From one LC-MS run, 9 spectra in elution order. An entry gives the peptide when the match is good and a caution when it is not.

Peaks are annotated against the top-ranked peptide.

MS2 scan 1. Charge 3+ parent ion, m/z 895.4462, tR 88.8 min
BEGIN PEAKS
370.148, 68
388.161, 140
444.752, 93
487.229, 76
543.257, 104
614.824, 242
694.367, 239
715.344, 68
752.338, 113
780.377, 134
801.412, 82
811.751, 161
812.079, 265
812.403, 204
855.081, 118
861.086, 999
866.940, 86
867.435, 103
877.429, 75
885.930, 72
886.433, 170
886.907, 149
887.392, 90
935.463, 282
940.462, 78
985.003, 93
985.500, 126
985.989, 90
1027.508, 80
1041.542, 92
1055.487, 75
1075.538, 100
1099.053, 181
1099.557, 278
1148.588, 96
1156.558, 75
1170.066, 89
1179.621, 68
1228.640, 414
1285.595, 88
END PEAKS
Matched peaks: y9++ 444.752, y14++ 694.367, y16++ +VD 801.412, y17++ +M 866.940, y18++ +H 935.463, y19++ +V 985.003, y20++ +L 1041.542, y21++ +D 1099.053, y22++ +V 1148.588, y23+++ +H 811.751, b3 +YSH 388.161, b4 +V 487.229, b6 +DL 715.344, b3-H2O 370.148, y23+++ iso1 812.079, y17++ iso1 867.435, y19++ iso1 985.500, y21++ iso1 1099.557
Sequence: YSHVDLVHMVDGVDIDRGSVVAGSR isolated at M+1
Est. probability: 0.90
Taxon: Nematostella vectensis

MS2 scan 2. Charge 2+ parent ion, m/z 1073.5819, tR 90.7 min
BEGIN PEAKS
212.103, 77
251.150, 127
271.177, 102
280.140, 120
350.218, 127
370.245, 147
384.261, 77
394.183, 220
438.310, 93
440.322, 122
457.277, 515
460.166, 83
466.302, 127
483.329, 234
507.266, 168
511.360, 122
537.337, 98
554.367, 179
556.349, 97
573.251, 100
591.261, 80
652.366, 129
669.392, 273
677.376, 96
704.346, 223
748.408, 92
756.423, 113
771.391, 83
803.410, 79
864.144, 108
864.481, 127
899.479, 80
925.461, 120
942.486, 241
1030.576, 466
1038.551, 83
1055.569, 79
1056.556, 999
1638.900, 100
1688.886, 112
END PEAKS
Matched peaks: y4 457.277, y5 +V 556.349, y16 1638.900, b3 +AAH 280.140, b4 +N 394.183, b5 +I 507.266, b7 +GL 677.376, b8 +A 748.408, b17 1688.886
Sequence: AAHNIGLAMDTPQGLVVPNVK isolated at M+1
Est. probability: 0.90
Taxon: Nematostella vectensis

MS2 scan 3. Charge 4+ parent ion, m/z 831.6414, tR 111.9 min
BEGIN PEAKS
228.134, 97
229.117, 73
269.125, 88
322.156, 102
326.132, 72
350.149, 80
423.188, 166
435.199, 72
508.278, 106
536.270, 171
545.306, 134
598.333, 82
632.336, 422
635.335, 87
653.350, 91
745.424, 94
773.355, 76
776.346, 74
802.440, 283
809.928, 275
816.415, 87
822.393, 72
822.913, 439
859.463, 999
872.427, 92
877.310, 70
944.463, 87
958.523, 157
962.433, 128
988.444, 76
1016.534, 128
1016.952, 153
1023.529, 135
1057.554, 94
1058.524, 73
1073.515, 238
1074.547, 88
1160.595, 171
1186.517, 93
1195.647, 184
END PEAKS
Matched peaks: y4 545.306, y5 +S 632.336, y6 +L 745.424, y7 +G 802.440, y8 +G 859.463, y9 +V 958.523, y11 +SD 1160.595, b2 +EV 229.117, b6 653.350, b7 +Y 816.415, b3-H2O 326.132, b4-H2O 423.188, b5-H2O 536.270, b6-H2O 635.335, internal NI 228.134, internal PGN 269.125
Sequence: EVDPLVYNMSHEDPGNISYSDVGGLSEQIR isolated at M+3
Est. probability: 0.80

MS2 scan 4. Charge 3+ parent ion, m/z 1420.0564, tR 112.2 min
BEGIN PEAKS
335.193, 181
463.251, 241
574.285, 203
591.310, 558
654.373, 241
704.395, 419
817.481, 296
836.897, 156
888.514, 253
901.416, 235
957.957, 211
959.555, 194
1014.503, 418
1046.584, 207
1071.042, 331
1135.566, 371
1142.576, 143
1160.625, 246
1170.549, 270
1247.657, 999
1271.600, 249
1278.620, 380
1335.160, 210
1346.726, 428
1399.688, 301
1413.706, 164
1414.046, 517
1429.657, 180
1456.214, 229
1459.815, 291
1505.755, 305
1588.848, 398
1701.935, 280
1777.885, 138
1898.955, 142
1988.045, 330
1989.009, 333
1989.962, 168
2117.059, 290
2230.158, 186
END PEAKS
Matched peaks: y3 +STK 335.193, y4 +Q 463.251, y5 +Q 591.310, y6 +I 704.395, y7 +L 817.481, y8 +A 888.514, y9 +A 959.555, y10 +S 1046.584, y11 +N 1160.625, y12 +S 1247.657, y13 +V 1346.726, y14 +L 1459.815, y15 +E 1588.848, y16 +I 1701.935, y19 +GND 1988.045, y20 +E 2117.059, y21 +I 2230.158, b6 654.373, b10 1170.549, b11 +T 1271.600, b13 +GT 1429.657, b15++ +KD 836.897, b16++ +E 901.416, b17++ +I 957.957, b18++ +I 1014.503, b19++ +I 1071.042, b20++ +E 1135.566, b23++ +GND 1278.620, b24++ +I 1335.160, b25++ +E 1399.688, b26++ +L 1456.214, b27++ +V 1505.755, y5-NH3 574.285, precursor-H2O+++ 1413.706, precursor-NH3+++ 1414.046
Sequence: MRPGVIC[+57.0215]NNQTGTKDEIIIEGNDIELVSNSAALIQQSTK isolated at M+1
Est. probability: 0.99
Taxon: Nematostella vectensis

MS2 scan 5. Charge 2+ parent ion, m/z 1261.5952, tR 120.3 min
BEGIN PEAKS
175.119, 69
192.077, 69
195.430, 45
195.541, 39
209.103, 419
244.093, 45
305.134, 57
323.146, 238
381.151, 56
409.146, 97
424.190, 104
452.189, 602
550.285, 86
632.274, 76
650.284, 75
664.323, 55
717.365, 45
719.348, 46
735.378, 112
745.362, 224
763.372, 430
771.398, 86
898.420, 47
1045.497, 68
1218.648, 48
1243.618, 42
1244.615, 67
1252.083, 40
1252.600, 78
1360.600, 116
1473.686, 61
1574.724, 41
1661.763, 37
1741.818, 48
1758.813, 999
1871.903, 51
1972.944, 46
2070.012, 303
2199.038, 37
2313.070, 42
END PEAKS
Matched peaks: y1 +R 175.119, y4 +PFM 550.285, y5 +N 664.323, y7 +SF 898.420, y8 +F 1045.497, y11 +GEE 1360.600, y12 +I 1473.686, y13 +T 1574.724, y14 +S 1661.763, y15 +P 1758.813, y16 +I 1871.903, y17 +T 1972.944, y18 +P 2070.012, y19 +E 2199.038, y20 +N 2313.070, b2 +AH 209.103, b3 +N 323.146, b4 +E 452.189, b6 +PT 650.284, b7 +I 763.372, b3-H2O 305.134, b6-H2O 632.274, b7-H2O 745.362, a4 424.190, a7 735.378, precursor-H2O++ 1252.083, internal NE 244.093, internal HNE 381.151
Sequence: AHNEPTIPSTIGEEFSFNPFMR isolated at M+1
Est. probability: 0.99

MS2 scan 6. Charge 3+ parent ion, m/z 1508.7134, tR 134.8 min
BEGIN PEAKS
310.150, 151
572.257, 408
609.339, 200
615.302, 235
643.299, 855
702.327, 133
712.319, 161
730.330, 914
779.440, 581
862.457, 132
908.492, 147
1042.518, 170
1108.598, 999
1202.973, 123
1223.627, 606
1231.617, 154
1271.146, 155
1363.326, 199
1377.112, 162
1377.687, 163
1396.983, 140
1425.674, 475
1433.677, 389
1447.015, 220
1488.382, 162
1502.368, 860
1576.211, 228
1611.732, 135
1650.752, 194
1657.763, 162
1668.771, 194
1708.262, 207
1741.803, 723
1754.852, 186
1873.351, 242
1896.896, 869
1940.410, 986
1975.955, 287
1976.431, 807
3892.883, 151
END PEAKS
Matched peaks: y5 609.339, y7 +GI 779.440, y8 +E 908.492, y10 +SI 1108.598, y11 +D 1223.627, y13 +SD 1425.674, y15 +TM 1657.763, y31++ 1741.803, y36++ 1976.431, b4 572.257, b5 +A 643.299, b6 +S 730.330, b25++ 1433.677, b29++ 1650.752, b30++ +D 1708.262, b6-H2O 712.319, a5 615.302, precursor-H2O+++ 1502.368, internal THA 310.150
Sequence: WFTHASPTLFNAGTN[+0.9840]RPQMSSC[+57.0215]FLLTMSDDSIEGIYGTLR isolated at M+1
Est. probability: 0.45
Close rivals: WFTHASPTLFN[+0.9840]AGTNRPQMSSC[+57.0215]FLLTMSDDSIEGIYGTLR isolated at M+1 (prob. 0.30); WFTHASPTLFNAGTNRPQ[+0.9840]MSSC[+57.0215]FLLTMSDDSIEGIYGTLR isolated at M+1 (prob. 0.15)
Taxon: Nematostella vectensis

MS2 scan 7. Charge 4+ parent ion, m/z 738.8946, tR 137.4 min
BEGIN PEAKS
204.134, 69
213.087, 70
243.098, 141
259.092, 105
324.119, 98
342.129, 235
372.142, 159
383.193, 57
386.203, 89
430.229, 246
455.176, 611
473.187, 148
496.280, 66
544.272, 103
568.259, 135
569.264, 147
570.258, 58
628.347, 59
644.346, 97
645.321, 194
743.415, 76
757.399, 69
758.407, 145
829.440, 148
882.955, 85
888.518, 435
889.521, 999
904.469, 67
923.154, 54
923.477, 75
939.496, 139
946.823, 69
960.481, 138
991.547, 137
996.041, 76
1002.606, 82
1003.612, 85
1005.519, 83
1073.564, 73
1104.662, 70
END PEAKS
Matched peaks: y2 +GK 204.134, y4 +PE 430.229, y5 +N 544.272, y6 +T 645.321, y7 +L 758.407, y8 +A 829.440, y9 +M 960.481, y10 +I 1073.564, b4 386.203, b16++ 882.955, b17++ +L 939.496, b18++ +I 996.041
Sequence: IASNIALKEGWLAEHMLIMALTNPEGK isolated at M+2
Est. probability: 0.90
Taxon: Nematostella vectensis

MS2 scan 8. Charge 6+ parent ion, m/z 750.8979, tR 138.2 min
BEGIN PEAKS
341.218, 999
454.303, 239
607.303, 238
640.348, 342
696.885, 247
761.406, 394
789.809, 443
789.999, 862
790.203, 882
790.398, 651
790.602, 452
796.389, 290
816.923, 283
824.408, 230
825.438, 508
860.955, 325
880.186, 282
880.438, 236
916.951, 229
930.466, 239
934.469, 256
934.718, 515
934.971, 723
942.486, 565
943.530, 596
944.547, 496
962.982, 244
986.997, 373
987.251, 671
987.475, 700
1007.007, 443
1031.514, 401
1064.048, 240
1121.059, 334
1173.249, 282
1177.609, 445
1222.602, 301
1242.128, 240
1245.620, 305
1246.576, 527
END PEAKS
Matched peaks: y11++ 640.348, y12++ +L 696.885, y13++ +E 761.406, y14++ +Q 825.438, y15++ +A 860.955, y16++ +Y 942.486, y17++ +E 1007.007, y19++ +DI 1121.059, y20++ +L 1177.609, y21++ +E 1242.128, y32+++ 1245.620, b3 +NLL 341.218, b4 +L 454.303, y14-NH3++ 816.923, b19-NH3++ 1064.048
Sequence: NLLLVPIAFTSDHIETLHELDIEYAQELAHEVGVENIRR isolated at M+3
Est. probability: 0.90
Taxon: Nematostella vectensis

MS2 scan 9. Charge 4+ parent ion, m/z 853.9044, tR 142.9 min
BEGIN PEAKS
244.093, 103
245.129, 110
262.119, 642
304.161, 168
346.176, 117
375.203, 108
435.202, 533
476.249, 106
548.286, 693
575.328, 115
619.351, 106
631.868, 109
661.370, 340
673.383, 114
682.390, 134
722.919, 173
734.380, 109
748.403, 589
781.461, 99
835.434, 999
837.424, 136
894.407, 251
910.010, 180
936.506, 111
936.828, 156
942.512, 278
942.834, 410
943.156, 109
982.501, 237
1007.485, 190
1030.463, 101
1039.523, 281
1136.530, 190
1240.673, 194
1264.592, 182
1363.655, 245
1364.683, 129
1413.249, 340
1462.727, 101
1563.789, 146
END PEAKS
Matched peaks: y2 +ER 304.161, y3 +M 435.202, y4 +L 548.286, y5 +L 661.370, y6 +S 748.403, y7 +S 835.434, y8 +F 982.501, y9 +G 1039.523, b10 1030.463, internal DQ 244.093, internal FGG 262.119
Sequence: LADQC[+57.0215]SGLQGFFIFHSFGGGTGSGFSSLLMER isolated at M+2
Est. probability: 0.90
Taxon: Nematostella vectensis

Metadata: The sample analysed here came from Nematostella vectensis. Peptides were produced with trypsin as the protease. Instrument: Q Exactive, HCD.